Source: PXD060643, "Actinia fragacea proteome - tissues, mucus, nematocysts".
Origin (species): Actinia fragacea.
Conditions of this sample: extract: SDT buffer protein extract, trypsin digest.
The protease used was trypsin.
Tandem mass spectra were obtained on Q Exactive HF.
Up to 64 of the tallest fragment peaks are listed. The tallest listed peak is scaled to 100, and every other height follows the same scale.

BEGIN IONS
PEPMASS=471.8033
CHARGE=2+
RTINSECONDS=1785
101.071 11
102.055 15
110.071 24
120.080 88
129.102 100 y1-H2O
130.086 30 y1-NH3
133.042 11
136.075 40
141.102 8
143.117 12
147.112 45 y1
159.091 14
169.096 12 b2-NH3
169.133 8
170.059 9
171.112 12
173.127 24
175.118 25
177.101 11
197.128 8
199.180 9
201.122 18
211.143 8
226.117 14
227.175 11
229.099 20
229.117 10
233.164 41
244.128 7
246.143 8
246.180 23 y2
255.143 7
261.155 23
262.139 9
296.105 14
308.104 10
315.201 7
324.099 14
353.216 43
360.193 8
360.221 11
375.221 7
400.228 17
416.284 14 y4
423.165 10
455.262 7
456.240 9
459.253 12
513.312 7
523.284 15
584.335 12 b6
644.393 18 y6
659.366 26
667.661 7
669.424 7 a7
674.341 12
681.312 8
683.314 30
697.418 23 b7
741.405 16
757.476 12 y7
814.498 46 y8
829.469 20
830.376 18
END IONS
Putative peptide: KGIIDGIVK
Chance of being right: 99%
Modified residues: none; Chemical formula: C43H79N11O12; Calculated monoisotopic mass: 941.5910 Da; Mass error: +1.1 ppm; Share of listed intensity explained: 29%; Cleavages seen: 7 of 8; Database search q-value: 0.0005; Protein: Hemicentin-1-like (LOC116297261, A0A6P8I0R0); Position in protein: 651-659; Peptide ends: one end was not made by the enzyme